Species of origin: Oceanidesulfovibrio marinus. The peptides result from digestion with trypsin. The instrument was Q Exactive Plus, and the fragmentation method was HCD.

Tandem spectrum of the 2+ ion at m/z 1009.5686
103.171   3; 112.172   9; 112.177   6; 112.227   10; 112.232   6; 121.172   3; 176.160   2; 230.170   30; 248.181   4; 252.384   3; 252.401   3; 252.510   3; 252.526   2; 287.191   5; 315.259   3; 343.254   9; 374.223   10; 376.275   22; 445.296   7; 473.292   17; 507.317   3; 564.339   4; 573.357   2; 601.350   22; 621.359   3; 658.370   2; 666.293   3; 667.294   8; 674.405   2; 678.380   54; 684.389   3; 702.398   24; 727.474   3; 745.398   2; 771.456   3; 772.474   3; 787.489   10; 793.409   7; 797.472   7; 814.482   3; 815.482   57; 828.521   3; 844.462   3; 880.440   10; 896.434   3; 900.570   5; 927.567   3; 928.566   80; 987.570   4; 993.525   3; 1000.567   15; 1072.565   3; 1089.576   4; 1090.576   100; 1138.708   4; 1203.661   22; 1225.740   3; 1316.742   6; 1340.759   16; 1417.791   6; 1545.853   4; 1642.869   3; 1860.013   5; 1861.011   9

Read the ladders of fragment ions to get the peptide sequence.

The precursor m/z of 1009.5686 at charge 2+ translates to a neutral mass of 2017.123 Da.

y fragments, read from the C-terminus, starting with one water and one proton (19.018):
y1 376.275: +357.257 = K(+229.16)
y2 507.317: +131.042 = M
y3 564.339: +57.022 = G
y4 621.359: +57.020 = G
y5 678.380: +57.021 = G
y6 793.409: +115.029 = D
y7 880.440: +87.031 = S
y8 993.525: +113.085 = L/I
y9 1090.576: +97.051 = P
y10 1203.661: +113.085 = L/I
y11 1316.742: +113.081 = L/I
y12 1417.791: +101.049 = T
y13 1545.853: +128.062 = Q
Beyond the last y ion, up to the whole peptide (MH+): 472.28 = possibly G + W, or R + S, after taking off the terminal +229.16 (order not shown)

b ions read from the N-terminal end; the starting point is a proton (1.007):
b1 287.191: +286.184 = G with the terminal +229.16
b2 374.223: +87.032 = S
b3 473.292: +99.069 = V
b4 601.350: +128.058 = Q
b5 702.398: +101.048 = T
b6 815.482: +113.084 = L/I
b7 928.566: +113.084 = L/I
b9 1138.708: +210.142 = possibly L/I + P (order not shown)
b10 1225.740: +87.032 = S
b11 1340.759: +115.019 = D
b ion 1642.869: +302.110 = an open gap
Last b ion to MH+ minus water: 357.25 = K(+229.16)

The matching peptide is [TMT6plex]-GSVQTIIPLSDGGGMK[TMT6plex]; 2017.128 Da is its calculated mass. Caveat: nothing in these steps tells L from I.

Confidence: almost certain
What each peak is: 230.170 tag ion, 287.191 b1+, 374.223 b2+, 376.275 y1+, 445.296 a3+, 473.292 b3+, 507.317 y2+, 564.339 y3+, 573.357 a4+, 601.350 b4+, 621.359 y4+, 674.405 a5+, 678.380 y5+, 684.389 b5-H2O+, 702.398 b5+, 787.489 a6+, 793.409 y6+, 797.472 b6-H2O+, 815.482 b6+, 880.440 y7+, 900.570 a7+, 928.566 b7+, 993.525 y8+, 1000.567 prec-H2O++, 1072.565 y9-H2O+, 1090.576 y9+, 1138.708 b9+, 1203.661 y10+, 1225.740 b10+, 1316.742 y11+, 1340.759 b11+, 1417.791 y12+, 1545.853 y13+, 1642.869 b15+